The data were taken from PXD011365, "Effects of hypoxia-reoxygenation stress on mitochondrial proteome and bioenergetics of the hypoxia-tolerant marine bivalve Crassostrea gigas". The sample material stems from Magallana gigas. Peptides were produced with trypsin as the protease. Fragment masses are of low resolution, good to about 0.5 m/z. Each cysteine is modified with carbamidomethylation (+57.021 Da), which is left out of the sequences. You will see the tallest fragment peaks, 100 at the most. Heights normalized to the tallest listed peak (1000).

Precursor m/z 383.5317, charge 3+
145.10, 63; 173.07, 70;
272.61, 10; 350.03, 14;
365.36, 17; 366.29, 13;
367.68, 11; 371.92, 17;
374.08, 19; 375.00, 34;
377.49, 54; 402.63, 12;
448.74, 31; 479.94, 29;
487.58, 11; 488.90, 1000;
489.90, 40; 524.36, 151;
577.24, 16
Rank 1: TAGDKVSDVEK (0.99)
Modified residues: none | Calculated mass: 1147.5721 Da | Cleavages seen: 3 of 10 | Precursor neutral mass: 1147.573 Da | Stretches of unproven order: G3-D8, V9-K11
Fragment ions: [(145.10, "a2"), (173.07, "b2"), (375.00, "y3"), (377.49, "precursor-H2O+++"), (488.90, "y9++"), (524.36, "y10++")]